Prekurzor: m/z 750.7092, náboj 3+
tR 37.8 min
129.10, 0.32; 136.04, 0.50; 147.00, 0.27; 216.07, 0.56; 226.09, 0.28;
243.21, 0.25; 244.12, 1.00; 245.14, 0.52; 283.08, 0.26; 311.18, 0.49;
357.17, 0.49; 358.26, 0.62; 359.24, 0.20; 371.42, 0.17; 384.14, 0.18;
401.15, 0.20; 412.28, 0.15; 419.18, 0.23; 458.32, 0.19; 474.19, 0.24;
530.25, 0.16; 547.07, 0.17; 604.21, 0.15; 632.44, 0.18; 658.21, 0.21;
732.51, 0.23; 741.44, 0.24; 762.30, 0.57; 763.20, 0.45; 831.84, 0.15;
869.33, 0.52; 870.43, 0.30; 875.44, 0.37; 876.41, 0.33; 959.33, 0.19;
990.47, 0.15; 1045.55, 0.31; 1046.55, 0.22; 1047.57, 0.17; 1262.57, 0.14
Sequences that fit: {"SQGQGQLYQSQGLLSQQGQSK": "99%"}
Modifications: none; Calculated mass: 2249.1036 Da; Mass error: +0.9 ppm; Explained intensity: 36%; Bonds covered: 9 of 20; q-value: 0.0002; Precursor neutral mass: 2249.106 Da
Peak labels:
129.10, 0.32 y1-H2O+; 136.04, 0.50 immonium Y; 147.00, 0.27 y1+; 216.07, 0.56 b2+; 226.09, 0.28 none;
243.21, 0.25 none; 244.12, 1.00 none; 245.14, 0.52 none; 283.08, 0.26 none; 311.18, 0.49 none;
357.17, 0.49 none; 358.26, 0.62 none; 359.24, 0.20 none; 371.42, 0.17 none; 384.14, 0.18 b4-NH3+;
401.15, 0.20 b4+; 412.28, 0.15 none; 419.18, 0.23 y4+; 458.32, 0.19 none; 474.19, 0.24 none;
530.25, 0.16 y5-NH3+ or b10-H2O++; 547.07, 0.17 none; 604.21, 0.15 none; 632.44, 0.18 none; 658.21, 0.21 y6-NH3+;
732.51, 0.23 none; 741.44, 0.24 none; 762.30, 0.57 y7+; 763.20, 0.45 none; 831.84, 0.15 none;
869.33, 0.52 none; 870.43, 0.30 none; 875.44, 0.37 y8+; 876.41, 0.33 none; 959.33, 0.19 none;
990.47, 0.15 b9+; 1045.55, 0.31 y10+; 1046.55, 0.22 y10+ iso1; 1047.57, 0.17 none; 1262.57, 0.14 b12+

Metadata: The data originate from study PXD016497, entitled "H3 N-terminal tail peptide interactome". The sample was sourced from Xenopus laevis. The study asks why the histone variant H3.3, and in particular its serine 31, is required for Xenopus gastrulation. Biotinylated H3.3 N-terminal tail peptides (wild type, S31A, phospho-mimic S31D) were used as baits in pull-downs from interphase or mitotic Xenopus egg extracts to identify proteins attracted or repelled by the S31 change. Sample conditions: material: egg extract; extract: biotinylated H3.3 N-terminal tail peptide pull-down, streptavidin beads. The digesting enzyme was trypsin. Instrument used: Orbitrap Fusion. Fragmentation used: HCD. MS2 resolution: low (0.5 m/z tolerance).